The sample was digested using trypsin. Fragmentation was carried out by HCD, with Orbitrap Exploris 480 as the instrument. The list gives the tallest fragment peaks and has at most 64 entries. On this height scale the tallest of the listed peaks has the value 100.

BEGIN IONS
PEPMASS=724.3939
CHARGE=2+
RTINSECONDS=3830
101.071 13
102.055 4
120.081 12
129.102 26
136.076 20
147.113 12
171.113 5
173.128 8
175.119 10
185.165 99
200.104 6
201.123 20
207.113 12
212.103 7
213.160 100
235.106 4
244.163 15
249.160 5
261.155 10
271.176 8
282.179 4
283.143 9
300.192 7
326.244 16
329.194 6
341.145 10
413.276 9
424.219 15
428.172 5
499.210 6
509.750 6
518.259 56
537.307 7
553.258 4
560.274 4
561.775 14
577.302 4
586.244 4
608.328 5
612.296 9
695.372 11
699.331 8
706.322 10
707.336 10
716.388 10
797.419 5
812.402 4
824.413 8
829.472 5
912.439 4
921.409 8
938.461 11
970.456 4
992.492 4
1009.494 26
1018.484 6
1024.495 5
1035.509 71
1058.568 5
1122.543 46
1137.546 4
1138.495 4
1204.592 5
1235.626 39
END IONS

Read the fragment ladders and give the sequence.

Precursor m/z 724.3939, charge 2+, neutral mass 1446.773 Da.

From the C-terminus, the y series, with water plus one proton (19.018) as its origin:
y1 147.113: +128.095 = K
y2 261.155: +114.042 = N
y3 424.219: +163.064 = Y
y4 537.307: +113.088 = L/I
y6 695.372: +158.065 = maybe A + S, or G + T; order not shown
y7 824.413: +129.041 = E
y8 938.461: +114.048 = N
y9 1035.509: +97.048 = P
y10 1122.543: +87.034 = S
y11 1235.626: +113.083 = L/I
Remainder from the last y ion to MH+: 212.15 = maybe L/I + V; order not shown

b ions: N-terminus first, starting mass one proton (1.007):
b2 213.160: +212.153 = maybe L/I + V; order not shown
b3 326.244: +113.084 = L/I
b4 413.276: +87.032 = S

Partial sequence: [212.153 Da]LSPNE[158.065 Da]LYNK. Mass does not tell L from I, so L stands for either.

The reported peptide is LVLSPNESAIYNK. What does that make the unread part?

Gap 212.153 -> LV (212.152)
Gap 158.065 -> SA (158.069)
The whole peptide comes to 1446.772 Da, against 1446.773 measured.

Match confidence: 0.99
Peak assignments:
* 147.113 = y(1)
* 261.155 = y(2)
* 424.219 = y(3)
* 537.307 = y(4)
* 695.372 = y(6)
* 824.413 = y(7)
* 938.461 = y(8)
* 1035.509 = y(9)
* 518.259 = y(9)++
* 1122.543 = y(10)
* 561.775 = y(10)++
* 1235.626 = y(11)
* 213.160 = b(2)
* 326.244 = b(3)
* 413.276 = b(4)
* 129.102 = y(1)-H2O
* 1018.484 = y(9)-NH3
* 509.750 = y(9)-NH3++
* 553.258 = y(10)-NH3++
* 185.165 = a(2)
* 173.128 = int LS-CO
* 201.123 = int LS
* 212.103 = int PN
* 282.179 = int VLS-H2O
* 300.192 = int VLS
* 341.145 = int PNE
* 499.210 = int PNESA
* 612.296 = int PNESAI
* 102.055 = imm. E
* 136.076 = imm. Y